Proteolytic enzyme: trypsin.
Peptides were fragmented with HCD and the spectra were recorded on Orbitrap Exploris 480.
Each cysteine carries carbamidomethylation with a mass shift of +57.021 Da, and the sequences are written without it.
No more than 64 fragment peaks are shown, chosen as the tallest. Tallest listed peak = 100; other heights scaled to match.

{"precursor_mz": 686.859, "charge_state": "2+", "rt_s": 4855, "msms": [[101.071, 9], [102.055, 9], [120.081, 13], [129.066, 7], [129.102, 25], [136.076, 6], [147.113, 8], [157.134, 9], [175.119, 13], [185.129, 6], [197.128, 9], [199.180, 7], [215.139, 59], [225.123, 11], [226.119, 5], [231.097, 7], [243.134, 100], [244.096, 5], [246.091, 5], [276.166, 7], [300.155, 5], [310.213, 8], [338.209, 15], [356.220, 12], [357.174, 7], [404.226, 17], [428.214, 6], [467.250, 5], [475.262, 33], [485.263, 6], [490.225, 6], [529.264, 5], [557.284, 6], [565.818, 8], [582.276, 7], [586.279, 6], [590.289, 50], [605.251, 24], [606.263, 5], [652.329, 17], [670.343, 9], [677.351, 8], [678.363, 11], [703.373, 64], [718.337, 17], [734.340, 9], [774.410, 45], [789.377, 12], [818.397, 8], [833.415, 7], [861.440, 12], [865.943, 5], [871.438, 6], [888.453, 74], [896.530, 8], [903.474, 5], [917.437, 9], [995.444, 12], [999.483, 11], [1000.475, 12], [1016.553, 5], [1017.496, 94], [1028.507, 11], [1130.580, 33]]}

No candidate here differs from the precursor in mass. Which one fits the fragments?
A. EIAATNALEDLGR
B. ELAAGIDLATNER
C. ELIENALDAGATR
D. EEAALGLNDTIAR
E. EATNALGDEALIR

Option C.

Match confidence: 99%
What each peak is: int AG-CO (101.071), a1 (102.055), int AG (129.066), int AL-CO (157.134), y1 (175.119), int AL (185.129), a2 (215.139), b2-H2O (225.123), b2 (243.134), y2 (276.166), int ALD (300.155), b3-H2O (338.209), b3 (356.220), int IEN (357.174), y4 (404.226), int IENA (428.214), b4-H2O (467.250), y5 (475.262), b4 (485.263), y11-NH3^2 (557.284), b5-NH3 (582.276), y6 (590.289), b6-H2O (652.329), b6 (670.343), y7 (703.373), y8 (774.410), y9 (888.453), y10-H2O (999.483), y10-NH3 (1000.475), y10 (1017.496), y11 (1130.580)
Further peaks fit a co-eluting peptide: NDKFTAGVQALGVKEDGVGAAIDDNNK (4+, m/z 687.34): y1 (147.113), y4 (490.225), y5 (605.251), y6 (718.337), y7 (789.377), b8 (833.415), y9 (917.437)